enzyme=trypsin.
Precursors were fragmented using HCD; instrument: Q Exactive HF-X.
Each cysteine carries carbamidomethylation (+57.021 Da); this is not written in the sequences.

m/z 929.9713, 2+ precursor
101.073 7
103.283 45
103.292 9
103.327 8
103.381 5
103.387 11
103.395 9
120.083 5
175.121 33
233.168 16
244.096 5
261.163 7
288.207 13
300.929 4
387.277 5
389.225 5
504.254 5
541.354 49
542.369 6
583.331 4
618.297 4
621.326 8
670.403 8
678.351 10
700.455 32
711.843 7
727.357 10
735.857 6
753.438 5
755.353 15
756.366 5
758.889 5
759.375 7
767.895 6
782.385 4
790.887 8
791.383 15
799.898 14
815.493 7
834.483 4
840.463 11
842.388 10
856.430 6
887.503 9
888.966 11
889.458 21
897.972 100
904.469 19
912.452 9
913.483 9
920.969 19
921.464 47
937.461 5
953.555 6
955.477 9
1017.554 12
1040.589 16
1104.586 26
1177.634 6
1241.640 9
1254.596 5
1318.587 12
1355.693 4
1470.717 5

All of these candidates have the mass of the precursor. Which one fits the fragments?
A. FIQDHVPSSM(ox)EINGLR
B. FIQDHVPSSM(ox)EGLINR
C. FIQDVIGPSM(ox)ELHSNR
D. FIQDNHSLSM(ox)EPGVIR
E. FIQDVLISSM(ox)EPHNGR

D, peptide FIQDNHSLSM(ox)EPGVIR.

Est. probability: 0.99
Peak identities:
y1: 175.121
y2: 288.207
y3: 387.277
y5: 541.354
y6: 670.403
y8: 904.469
y9: 1017.554
y10: 1104.586
y11: 1241.640
y11²⁺: 621.326
y12: 1355.693
y12²⁺: 678.351
y13: 1470.717
y13²⁺: 735.857
y14²⁺: 799.898
y15²⁺: 856.430
b2: 261.163
b3: 389.225
b4: 504.254
b5: 618.297
b6: 755.353
b7: 842.388
b8: 955.477
b11: 1318.587
y7-CH4SO: 753.438
y8-CH4SO: 840.463
y9-CH4SO: 953.555
y10-CH4SO: 1040.589
y13-NH3²⁺: 727.357
y14-CH4SO²⁺: 767.895
y14-H2O²⁺: 790.887
y14-NH3²⁺: 791.383
b8-H2O: 937.461
b11-CH4SO: 1254.596
a2: 233.168
precursor-CH4SO²⁺: 897.972
precursor-H2O²⁺: 920.969
precursor-NH3²⁺: 921.464
int. QD: 244.096
immonium Q: 101.073
immonium F: 120.083